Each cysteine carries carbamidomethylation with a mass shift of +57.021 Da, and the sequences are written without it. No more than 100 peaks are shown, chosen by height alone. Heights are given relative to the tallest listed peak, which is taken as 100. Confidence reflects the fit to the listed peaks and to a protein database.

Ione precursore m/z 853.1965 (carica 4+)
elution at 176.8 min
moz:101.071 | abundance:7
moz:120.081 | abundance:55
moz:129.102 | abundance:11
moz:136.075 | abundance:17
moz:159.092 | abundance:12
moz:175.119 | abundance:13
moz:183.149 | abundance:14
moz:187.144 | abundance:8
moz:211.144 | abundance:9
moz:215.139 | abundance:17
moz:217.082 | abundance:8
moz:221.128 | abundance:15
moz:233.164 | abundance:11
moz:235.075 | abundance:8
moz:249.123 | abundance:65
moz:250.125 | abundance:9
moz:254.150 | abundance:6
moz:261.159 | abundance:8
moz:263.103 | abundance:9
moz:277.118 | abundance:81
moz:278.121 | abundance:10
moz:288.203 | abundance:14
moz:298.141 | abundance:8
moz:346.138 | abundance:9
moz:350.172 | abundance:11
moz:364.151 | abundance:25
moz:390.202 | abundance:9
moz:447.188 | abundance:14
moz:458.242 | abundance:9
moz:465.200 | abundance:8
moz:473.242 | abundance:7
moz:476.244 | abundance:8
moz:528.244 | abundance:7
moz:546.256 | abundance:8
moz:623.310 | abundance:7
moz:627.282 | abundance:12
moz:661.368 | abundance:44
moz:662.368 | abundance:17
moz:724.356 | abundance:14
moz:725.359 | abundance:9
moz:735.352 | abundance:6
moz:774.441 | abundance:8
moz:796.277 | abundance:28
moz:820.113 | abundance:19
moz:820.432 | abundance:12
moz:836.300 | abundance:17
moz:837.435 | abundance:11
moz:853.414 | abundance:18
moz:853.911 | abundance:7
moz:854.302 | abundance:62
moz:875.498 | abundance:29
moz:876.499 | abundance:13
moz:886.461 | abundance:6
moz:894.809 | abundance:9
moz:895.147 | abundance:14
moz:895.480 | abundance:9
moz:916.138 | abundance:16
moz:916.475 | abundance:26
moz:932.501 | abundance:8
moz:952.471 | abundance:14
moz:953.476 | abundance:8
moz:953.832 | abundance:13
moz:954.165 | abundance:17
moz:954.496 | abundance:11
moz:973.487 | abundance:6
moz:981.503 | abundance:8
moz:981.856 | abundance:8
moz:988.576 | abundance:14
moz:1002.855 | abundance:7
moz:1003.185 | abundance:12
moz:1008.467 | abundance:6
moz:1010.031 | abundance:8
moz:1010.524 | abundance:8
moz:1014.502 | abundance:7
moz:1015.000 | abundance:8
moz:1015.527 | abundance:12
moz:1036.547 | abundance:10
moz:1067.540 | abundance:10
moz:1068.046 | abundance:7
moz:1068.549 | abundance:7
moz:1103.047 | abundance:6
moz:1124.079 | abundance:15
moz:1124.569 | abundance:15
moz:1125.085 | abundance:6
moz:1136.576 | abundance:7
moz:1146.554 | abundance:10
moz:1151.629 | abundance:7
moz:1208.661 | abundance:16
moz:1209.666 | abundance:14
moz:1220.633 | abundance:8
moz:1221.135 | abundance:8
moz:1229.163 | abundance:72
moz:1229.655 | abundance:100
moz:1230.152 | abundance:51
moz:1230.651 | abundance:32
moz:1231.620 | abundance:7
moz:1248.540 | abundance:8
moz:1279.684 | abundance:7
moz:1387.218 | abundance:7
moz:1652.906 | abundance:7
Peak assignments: 175.119 is y1, 288.203 is y2, 661.368 is y5, 774.441 is y6, 875.498 is y7, 988.576 is y8, 1151.629 is y9, 1208.661 is y10, 1010.031 is y17²⁺, 1067.540 is y18²⁺, 1124.079 is y19²⁺, 1229.163 is y21²⁺, 886.461 is y23³⁺, 277.118 is b2, 390.202 is b3, 1220.633 is y21-NH3²⁺, 473.242 is b4-H2O, 249.123 is a2, 183.149 is internal-PI-CO, 187.144 is internal-IT-CO, 211.144 is internal-PI, 215.139 is internal-IT, 217.082 is internal-DT, 263.103 is internal-FD, 346.138 is internal-TFD-H2O, 364.151 is internal-TFD, 465.200 is internal-TFDT, 120.081 is immonium F, 136.075 is immonium Y, 250.125 is a2 M+1, 278.121 is b2 M+1, 662.368 is y5 M+1, 876.499 is y7 M+1, 1010.524 is y17²⁺ M+1, 1068.046 is y18²⁺ M+1, 1068.549 is y18²⁺ M+2, 1209.666 is y10 M+1, 1221.135 is y21-NH3²⁺ M+1, 1229.655 is y21²⁺ M+1, 1230.152 is y21²⁺ M+2, 1230.651 is y21²⁺ M+3
Assignment: FEITFDTVPILDTEHSDKLGYITLPFEIR
Match confidence: almost certain, 99%
Modified residues: none | Calculated monoisotopic mass: 3408.7493 Da | Precursor mass error: +2.2 ppm | Explained intensity: 57% | Bond coverage: 15 of 28

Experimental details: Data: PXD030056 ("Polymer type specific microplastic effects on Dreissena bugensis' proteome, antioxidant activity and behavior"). The analysed material came from Dreissena rostriformis bugensis. Sample details: material: digestive gland. For digestion, trypsin was used. Data acquired on Q Exactive HF-X.